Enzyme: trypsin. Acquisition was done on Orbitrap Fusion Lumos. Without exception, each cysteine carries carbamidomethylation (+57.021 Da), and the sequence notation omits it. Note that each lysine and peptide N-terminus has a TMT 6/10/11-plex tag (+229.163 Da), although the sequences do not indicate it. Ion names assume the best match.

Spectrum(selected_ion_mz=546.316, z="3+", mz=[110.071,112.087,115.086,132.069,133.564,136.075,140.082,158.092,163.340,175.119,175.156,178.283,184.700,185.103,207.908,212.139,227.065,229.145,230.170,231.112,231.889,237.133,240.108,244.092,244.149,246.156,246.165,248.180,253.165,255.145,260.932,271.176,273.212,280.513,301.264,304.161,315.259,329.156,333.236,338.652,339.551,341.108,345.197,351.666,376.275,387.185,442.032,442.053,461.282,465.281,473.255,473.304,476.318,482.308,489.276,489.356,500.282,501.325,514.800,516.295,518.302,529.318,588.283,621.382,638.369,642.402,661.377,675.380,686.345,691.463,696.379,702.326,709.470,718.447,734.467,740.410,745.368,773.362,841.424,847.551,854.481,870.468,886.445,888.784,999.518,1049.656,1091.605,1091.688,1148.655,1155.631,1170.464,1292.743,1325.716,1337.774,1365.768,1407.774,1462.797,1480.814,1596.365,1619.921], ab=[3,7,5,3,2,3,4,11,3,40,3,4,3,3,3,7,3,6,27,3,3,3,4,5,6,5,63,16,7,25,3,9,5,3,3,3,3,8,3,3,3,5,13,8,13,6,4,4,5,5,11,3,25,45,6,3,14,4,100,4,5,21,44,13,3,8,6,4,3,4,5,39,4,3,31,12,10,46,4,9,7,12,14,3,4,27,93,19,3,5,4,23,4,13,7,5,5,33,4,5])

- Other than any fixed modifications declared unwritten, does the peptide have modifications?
  No, nothing to report.

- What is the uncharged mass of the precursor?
  The neutral mass is 1635.926 Da, from (m/z − 1.00728) × 3.

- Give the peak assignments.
  175.119 y1 +R; 482.308 y4 +PLP; 1049.656 y9; 1292.743 y11 +QD; 345.197 b1 +D; 473.255 b2 +Q; 588.283 b3 +D; 702.326 b4 +N; 773.362 b5 +A; 886.445 b6 +I; 1155.631 b8 +IR; 1365.768 b10 +PL; 158.092 y1-17; 255.145 y2-17; 465.281 y4-17; 621.382 y5-17; 734.467 y6-17; 847.551 y7-17; 745.368 a5; 1337.774 a10; 112.087 imm R-17; 230.170 tag ion

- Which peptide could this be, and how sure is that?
  DQDNAIIRPLPR
Probability: 99%

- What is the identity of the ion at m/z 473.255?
  You are looking at b2 at m/z 473.255, which corresponds to the first 2 residues (DQ), charge 1+.

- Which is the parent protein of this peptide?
  DnaJ heat shock protein family (Hsp40) member C13 (Dnajc13, D4AFX7), residues 1067 to 1078.

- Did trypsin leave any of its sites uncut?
  No missed cleavages.

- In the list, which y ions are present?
  y1, y4, y9 and y11.